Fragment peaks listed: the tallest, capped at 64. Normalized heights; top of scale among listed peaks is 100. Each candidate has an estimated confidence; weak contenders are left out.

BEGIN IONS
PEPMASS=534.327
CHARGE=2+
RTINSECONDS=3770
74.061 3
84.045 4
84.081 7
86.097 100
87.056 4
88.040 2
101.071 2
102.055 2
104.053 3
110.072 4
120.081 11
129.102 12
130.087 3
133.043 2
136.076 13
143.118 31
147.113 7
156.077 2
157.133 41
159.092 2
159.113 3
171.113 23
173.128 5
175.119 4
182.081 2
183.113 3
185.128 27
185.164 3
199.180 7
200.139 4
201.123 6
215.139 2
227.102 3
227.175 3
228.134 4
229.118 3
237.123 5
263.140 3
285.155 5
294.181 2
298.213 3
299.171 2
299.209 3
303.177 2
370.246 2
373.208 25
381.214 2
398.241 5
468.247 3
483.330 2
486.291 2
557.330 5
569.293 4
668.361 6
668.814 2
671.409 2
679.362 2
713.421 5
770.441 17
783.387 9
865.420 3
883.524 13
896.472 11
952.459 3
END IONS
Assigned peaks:
- y1 +K, 147.113
- y3 +PE, 373.208
- y4 +L, 486.291
- y5 +A, 557.330
- y7 +GV, 713.421
- y8 +G, 770.441
- y9 +L, 883.524
- b2 +AI, 185.128
- b3 +L, 298.213
- y1-18, 129.102
- y1-17, 130.087
- a2, 157.133
- int. LG-28, 143.118
- int. LG, 171.113
- int. IL-28, 199.180
- int. PE, 227.102
- int. IL, 227.175
- int. LGG, 228.134
- int. GGVA, 285.155
- imm E-18, 84.045
- imm K-17, 84.081
- imm L/I, 86.097
- imm E, 102.055
Ranked matches:
1. AILGGVALPEK (confidence 0.99)
PTMs: none | Matched intensity: 70% | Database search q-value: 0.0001 | Order not fixed by the main ion series: A1-I2, G5-V6, P9-E10

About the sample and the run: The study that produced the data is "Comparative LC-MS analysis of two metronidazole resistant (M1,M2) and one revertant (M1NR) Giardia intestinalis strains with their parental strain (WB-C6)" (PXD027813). The sample originates from Giardia lamblia ATCC 50803. The sample was digested using trypsin. These are HCD spectra acquired on Q Exactive Plus.